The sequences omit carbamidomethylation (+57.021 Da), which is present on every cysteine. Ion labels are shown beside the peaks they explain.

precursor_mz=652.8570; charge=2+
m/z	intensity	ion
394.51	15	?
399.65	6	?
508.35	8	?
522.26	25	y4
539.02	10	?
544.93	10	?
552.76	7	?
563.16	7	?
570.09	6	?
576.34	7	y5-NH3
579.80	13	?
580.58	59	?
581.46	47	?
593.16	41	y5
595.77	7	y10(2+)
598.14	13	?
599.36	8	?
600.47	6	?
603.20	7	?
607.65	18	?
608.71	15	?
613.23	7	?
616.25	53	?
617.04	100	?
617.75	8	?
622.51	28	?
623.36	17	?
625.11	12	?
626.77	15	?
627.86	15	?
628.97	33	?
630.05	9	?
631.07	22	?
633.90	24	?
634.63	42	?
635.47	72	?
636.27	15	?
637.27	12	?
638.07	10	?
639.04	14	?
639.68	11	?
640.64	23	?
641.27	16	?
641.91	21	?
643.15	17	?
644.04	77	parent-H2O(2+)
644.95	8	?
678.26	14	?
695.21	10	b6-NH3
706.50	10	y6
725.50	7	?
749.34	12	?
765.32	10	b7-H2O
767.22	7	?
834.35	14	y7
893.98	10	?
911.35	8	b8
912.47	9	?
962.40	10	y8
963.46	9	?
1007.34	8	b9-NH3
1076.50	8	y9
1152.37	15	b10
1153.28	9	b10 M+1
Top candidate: NNNQQLAQLQK(+6) (confident)
Calculated mass: 1303.6940 Da; Error: +4.2 ppm; Intensity explained: 22%; Cleavages seen: 9 of 10; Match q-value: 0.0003; Protein match: Nck-associated protein 1 (Nckap1, P28660); Protein positions: 71-81; Order not fixed by the main ion series: L9-Q10

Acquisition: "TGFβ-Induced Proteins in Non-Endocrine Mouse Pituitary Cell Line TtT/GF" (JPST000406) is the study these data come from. Species: Mus musculus. Conditions of this sample: strain: TtT/GF; material: cultured cells; silac mix: vehicle (light) and SB431542 TGFβ receptor I inhibitor (heavy); fraction: fraction 17. Cleavage enzyme: trypsin. Instrument | LTQ Orbitrap. Fragment m/z values are accurate only to about 0.5.